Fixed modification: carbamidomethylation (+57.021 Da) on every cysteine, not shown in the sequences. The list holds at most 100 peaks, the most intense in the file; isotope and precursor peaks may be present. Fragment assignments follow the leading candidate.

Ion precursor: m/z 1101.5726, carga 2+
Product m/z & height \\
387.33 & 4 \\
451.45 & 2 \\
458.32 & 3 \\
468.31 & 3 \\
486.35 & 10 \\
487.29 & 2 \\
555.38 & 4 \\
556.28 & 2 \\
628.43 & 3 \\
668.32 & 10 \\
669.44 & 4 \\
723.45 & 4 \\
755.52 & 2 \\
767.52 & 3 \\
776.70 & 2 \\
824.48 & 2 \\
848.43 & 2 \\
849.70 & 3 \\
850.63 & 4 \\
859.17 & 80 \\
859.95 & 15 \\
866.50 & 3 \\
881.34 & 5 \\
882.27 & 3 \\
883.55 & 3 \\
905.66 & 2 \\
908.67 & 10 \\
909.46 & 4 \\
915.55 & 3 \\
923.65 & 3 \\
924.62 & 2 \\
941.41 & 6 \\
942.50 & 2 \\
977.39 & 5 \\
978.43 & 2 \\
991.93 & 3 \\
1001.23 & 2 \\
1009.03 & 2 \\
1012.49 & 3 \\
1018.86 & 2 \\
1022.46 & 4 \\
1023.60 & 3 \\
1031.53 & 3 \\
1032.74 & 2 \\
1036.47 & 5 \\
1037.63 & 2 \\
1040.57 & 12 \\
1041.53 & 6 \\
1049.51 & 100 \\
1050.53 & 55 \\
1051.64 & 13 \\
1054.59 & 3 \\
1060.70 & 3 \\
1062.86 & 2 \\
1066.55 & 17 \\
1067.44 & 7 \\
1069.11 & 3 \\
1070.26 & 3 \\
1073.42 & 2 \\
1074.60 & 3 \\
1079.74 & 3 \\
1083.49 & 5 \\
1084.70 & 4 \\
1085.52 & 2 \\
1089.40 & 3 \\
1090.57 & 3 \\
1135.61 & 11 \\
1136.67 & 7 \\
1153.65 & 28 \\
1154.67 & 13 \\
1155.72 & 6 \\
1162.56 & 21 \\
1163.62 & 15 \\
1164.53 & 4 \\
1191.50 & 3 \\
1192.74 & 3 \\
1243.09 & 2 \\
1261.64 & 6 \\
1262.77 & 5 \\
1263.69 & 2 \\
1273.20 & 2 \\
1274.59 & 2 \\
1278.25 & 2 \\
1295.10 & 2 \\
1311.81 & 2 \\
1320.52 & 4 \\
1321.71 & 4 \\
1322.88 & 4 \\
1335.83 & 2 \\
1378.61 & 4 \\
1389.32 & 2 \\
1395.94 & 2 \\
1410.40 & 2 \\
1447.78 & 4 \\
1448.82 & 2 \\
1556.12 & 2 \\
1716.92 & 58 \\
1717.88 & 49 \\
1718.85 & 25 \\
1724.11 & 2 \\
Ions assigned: 723.45 is y6+ | 824.48 is y7+ +T | 881.34 is y8+ +G | 1049.51 is y10+ +PA | 1162.56 is y11+ +I | 1261.64 is y12+ +V | 1447.78 is y13+ +W | 1716.92 is y16+ +PGD | 859.17 is y16++ | 908.67 is y17++ +V | 387.33 is b4+ | 486.35 is b5+ +V | 755.52 is b8+ +PGD | 941.41 is b9+ +W | 1040.57 is b10+ +V | 1153.65 is b11+ +I | 1321.71 is b13+ +PA | 1031.53 is y10-H2O+ | 468.31 is b5-H2O+ | 1022.46 is b10-H2O+ | 1135.61 is b11-H2O+ | 458.32 is a5+ | 555.38 is a6+ | 487.29 is b5+ isotope | 942.50 is b9+ isotope | 1023.60 is b10-H2O+ isotope | 1041.53 is b10+ isotope | 1050.53 is y10+ isotope | 1136.67 is b11-H2O+ isotope | 1154.67 is b11+ isotope | 1163.62 is y11+ isotope | 1262.77 is y12+ isotope | 1448.82 is y13+ isotope | 1717.88 is y16+ isotope
Assignment: VSSLVPGDWVIPAGTGFGTWR 99%
Mods: none
Molecular formula: C103H152N26O28
Monoisotopic mass: 2201.1269 Da
Error: +1.7 ppm
Intensity explained: 68%
Cleavages seen: 9 of 20
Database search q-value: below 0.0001
Order taken from the database: V1-L4, P6-D8, P12-A13, G16-R21

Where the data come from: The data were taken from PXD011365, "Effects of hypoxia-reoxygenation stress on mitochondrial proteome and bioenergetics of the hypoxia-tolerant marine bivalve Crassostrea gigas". This one is from Magallana gigas. Experimental condition: material: gill mitochondria; extract: phosphoprotein-enriched mitochondrial proteins. The digesting enzyme was trypsin. The fragment scans are low resolution (about ±0.5 m/z).